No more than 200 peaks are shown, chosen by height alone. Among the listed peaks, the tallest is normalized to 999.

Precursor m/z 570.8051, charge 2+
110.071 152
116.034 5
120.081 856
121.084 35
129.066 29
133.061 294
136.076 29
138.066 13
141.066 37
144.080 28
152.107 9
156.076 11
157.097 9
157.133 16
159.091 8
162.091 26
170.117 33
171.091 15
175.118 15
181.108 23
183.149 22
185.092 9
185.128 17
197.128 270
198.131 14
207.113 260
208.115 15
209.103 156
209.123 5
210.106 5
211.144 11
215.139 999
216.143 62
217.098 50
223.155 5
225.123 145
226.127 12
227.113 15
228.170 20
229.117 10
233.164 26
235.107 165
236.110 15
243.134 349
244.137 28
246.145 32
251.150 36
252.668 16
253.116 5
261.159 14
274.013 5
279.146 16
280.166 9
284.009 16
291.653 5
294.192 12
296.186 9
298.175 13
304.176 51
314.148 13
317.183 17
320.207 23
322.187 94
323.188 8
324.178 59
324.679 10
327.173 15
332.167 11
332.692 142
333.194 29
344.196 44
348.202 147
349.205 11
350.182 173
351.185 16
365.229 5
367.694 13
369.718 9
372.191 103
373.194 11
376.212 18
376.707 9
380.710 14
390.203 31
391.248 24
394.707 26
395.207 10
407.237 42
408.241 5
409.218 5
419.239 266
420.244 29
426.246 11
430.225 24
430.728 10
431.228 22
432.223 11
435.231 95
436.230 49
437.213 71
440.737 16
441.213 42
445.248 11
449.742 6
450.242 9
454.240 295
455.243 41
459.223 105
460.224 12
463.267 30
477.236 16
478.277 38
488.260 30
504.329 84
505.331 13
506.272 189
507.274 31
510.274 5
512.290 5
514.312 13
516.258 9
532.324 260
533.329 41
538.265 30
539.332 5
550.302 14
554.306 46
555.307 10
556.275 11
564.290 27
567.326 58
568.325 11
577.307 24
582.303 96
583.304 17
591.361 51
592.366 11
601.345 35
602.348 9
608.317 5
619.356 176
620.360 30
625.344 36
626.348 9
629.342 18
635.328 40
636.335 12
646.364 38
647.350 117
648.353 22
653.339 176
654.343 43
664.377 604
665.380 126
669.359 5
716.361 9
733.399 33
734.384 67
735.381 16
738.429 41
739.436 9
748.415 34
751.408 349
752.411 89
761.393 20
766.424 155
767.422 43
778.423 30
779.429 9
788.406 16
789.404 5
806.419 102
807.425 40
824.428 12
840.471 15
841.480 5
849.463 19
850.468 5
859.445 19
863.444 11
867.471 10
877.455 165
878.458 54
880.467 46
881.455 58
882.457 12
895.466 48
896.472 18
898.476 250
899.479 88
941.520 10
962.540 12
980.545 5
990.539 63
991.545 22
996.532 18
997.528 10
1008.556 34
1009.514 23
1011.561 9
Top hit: ELFSPLHALN (confident, 99%)
PTMs: none | Calculated monoisotopic mass: 1139.5975 Da | Precursor mass error: -1.6 ppm | Matched intensity: 72% | Cleavages seen: 9 of 9 | Neutral mass: 1139.596 Da | Order not fixed by the main ion series: none
Annotation: 110.071 = immonium H | 116.034 = y1-NH3 | 120.081 = immonium F | 121.084 = immonium F isotope | 133.061 = y1 | 157.097 = internal SP-CO | 157.133 = internal AL-CO | 181.108 = internal HA-CO | 183.149 = internal PL-CO | 185.092 = internal SP | 185.128 = internal AL | 207.113 = internal FS-CO | 208.115 = internal FS-CO isotope | 209.103 = internal HA | 210.106 = internal HA isotope | 211.144 = internal PL | 215.139 = a2 | 216.143 = a2 isotope | 217.098 = internal FS-H2O | 223.155 = internal LH-CO | 225.123 = b2-H2O | 226.127 = b2-H2O isotope | 229.117 = y2-NH3 | 233.164 = internal LF-CO | 235.107 = internal FS | 236.110 = internal FS isotope | 243.134 = b2 | 244.137 = b2 isotope | 246.145 = y2 | 251.150 = internal LH | 261.159 = internal LF | 280.166 = internal SPL-H2O | 298.175 = internal SPL | 317.183 = y3 | 322.187 = internal LHA | 323.188 = internal LHA isotope | 324.178 = y6-NH3 2+ | 324.679 = y6-NH3 2+ isotope | 332.692 = y6 2+ | 333.194 = y6 2+ isotope | 348.202 = internal PLH | 349.205 = internal PLH isotope | 367.694 = y7-NH3 2+ | 372.191 = b3-H2O | 373.194 = b3-H2O isotope | 376.212 = y7 2+ | 390.203 = b3 | 419.239 = internal PLHA | 420.244 = internal PLHA isotope | 436.230 = y4-H2O | 437.213 = y4-NH3 | 440.737 = y8-H2O 2+ | 449.742 = y8 2+ | 454.240 = y4 | 455.243 = y4 isotope | 459.223 = b4-H2O | 460.224 = b4-H2O isotope | 477.236 = b4 | 532.324 = internal PLHAL | 533.329 = internal PLHAL isotope | 550.302 = y5-NH3 | 556.275 = b5-H2O | 567.326 = y5 | 568.325 = y5 isotope | 647.350 = y6-NH3 | 648.353 = y6-NH3 isotope | 664.377 = y6 | 665.380 = y6 isotope | 669.359 = b6-H2O | 733.399 = y7-H2O | 734.384 = y7-NH3 | 735.381 = y7-NH3 isotope | 751.408 = y7 | 752.411 = y7 isotope | 806.419 = b7-H2O | 807.425 = b7-H2O isotope | 824.428 = b7 | 867.471 = a8 | 877.455 = b8-H2O | 878.458 = b8-H2O isotope | 880.467 = y8-H2O | 881.455 = y8-NH3 | 882.457 = y8-NH3 isotope | 895.466 = b8 | 896.472 = b8 isotope | 898.476 = y8 | 899.479 = y8 isotope | 990.539 = b9-H2O | 991.545 = b9-H2O isotope | 1008.556 = b9 | 1011.561 = y9

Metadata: Sample organism: Homo sapiens. Fragmentation was carried out by HCD.